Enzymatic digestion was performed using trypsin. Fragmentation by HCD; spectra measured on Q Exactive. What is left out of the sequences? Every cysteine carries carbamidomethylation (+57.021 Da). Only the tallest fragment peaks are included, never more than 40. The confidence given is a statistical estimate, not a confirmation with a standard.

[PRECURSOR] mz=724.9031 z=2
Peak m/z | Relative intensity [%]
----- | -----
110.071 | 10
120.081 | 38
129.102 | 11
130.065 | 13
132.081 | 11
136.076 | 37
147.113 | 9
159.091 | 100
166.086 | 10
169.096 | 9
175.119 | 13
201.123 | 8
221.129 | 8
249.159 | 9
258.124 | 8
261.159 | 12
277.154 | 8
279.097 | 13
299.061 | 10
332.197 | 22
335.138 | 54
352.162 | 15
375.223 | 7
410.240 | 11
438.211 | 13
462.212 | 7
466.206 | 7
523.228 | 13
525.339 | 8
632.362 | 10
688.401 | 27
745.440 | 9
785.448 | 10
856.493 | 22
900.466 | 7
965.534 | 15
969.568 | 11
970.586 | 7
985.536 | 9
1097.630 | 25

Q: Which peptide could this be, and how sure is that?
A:
  KPVSLYPALQWF - 0.99

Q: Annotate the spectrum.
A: 166.09 is y1 | 352.16 is y2 | 525.34 is b5 | 688.40 is b6 | 785.45 is b7 | 856.49 is b8 | 969.57 is b9 | 1097.63 is b10 | 462.21 is y3-H2O | 169.10 is internal-PA | 201.12 is internal-SL | 249.16 is internal-LY-CO | 277.15 is internal-LY | 410.24 is internal-PALQ | 120.08 is imm. F | 136.08 is imm. Y | 159.09 is imm. W

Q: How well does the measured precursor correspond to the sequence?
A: Since the calculated m/z is 724.9005, the error works out to +3.6 ppm.